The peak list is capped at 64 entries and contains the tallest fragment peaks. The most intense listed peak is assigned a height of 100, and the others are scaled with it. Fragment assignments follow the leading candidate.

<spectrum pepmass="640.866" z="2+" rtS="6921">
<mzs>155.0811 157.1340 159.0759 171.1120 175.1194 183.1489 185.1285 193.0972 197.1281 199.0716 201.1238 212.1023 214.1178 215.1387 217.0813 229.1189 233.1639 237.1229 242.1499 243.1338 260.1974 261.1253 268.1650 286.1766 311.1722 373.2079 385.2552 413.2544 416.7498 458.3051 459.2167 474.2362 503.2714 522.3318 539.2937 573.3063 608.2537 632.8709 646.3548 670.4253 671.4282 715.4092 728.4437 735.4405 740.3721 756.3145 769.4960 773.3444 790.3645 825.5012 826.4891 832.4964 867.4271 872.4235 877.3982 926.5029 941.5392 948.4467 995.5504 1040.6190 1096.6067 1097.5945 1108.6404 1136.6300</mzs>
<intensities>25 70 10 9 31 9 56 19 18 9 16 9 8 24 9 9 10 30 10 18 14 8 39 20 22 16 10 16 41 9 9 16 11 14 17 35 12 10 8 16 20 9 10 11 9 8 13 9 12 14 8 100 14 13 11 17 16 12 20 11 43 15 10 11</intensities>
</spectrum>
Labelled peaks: 260.1974 -> y2 +LK, 522.3318 -> y4 +YV, 735.4405 -> y6 +NV, 832.4964 -> y7 +P, 416.7498 -> y7++, 995.5504 -> y8 +Y, 1096.6067 -> y9 +T, 185.1285 -> b2 +AI, 286.1766 -> b3 +T, 268.1650 -> b3-H2O, 157.1340 -> a2, 311.1722 -> internal-PNV, 474.2362 -> internal-YPNV, 573.3063 -> internal-PNVYV
Best candidate: AITYPNVYVLK
ID confidence: 0.99
Next best: n/a
Modified residues: none; Elemental formula: C62H97N13O16; Theoretical neutral mass: 1279.7176 Da; Matched intensity: 43%; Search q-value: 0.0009; Protein match: Sulfur oxidation protein SoxB (soxB, O67671); Protein positions: 452-462; Measured neutral mass: 1279.717 Da; Specificity: one end was not made by the enzyme; Order not shown by the fragments: A1-I2, N6-V7, Y8-V9, L10-K11

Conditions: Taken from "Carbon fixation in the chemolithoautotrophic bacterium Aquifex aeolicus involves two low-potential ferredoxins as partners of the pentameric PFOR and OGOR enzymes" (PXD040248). Organism of origin: Aquifex aeolicus. The sample: strain: VF5; material: cells; medium: SME mineral medium with thiosulfate under H2/CO2; time: late exponential phase; extract: total protein extract (5% SDS), S-Trap digestion. The proteins had been digested by trypsin. Tandem mass spectra were obtained on Q Exactive by means of HCD fragmentation.